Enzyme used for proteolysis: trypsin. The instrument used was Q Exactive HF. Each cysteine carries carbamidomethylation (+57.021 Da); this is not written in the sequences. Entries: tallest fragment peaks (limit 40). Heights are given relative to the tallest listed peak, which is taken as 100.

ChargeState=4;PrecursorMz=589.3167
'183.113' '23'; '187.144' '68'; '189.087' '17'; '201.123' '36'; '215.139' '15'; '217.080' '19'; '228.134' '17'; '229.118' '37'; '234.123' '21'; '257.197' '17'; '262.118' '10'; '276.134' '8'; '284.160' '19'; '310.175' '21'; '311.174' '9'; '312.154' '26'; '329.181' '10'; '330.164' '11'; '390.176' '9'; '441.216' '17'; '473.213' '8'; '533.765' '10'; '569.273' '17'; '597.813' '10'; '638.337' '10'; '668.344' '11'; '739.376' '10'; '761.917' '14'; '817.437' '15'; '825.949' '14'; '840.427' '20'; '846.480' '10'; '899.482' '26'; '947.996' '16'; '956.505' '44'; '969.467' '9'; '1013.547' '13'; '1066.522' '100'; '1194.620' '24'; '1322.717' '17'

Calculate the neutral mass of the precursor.
Using (m/z − 1.00728) × 4, the mass is 2353.238 Da.

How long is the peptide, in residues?
Length: 20 residues.

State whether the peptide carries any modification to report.
No.

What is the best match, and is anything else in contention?
IDTINFQTVKKPETAVQMYK
Match confidence: 0.99

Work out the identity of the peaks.
y2+	310.175
y3+	441.216
y4+	569.273
y5+	668.344
y6+	739.376
y7+	840.427
y8+	969.467
y9+	1066.522
y9++	533.765
y10+	1194.620
y10++	597.813
y11+	1322.717
y13++	761.917
y14++	825.949
y15++	899.482
y16++	956.505
b2+	229.118
b3+	330.164
y14-NH3++	817.437
y16-NH3++	947.996
b3-H2O+	312.154
a2+	201.123
int TI-CO	187.144
int DT-CO	189.087
int TI	215.139
int DT	217.080
int IN	228.134
int NF-CO	234.123
int KK	257.197
int NF	262.118
int FQ	276.134
int TIN-H2O	311.174
int TIN	329.181
int NFQ	390.176

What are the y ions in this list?
y2, y3, y4, y5, y6, y7, y8, y9, y10, y11, y13, y14, y15 and y16.

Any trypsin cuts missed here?
1 found, after K10.

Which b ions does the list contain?
b2 and b3.

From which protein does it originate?
Oligopeptide ABC transporter, substrate-binding protein OppA (oppA, Q8DW25), residues 246 to 265.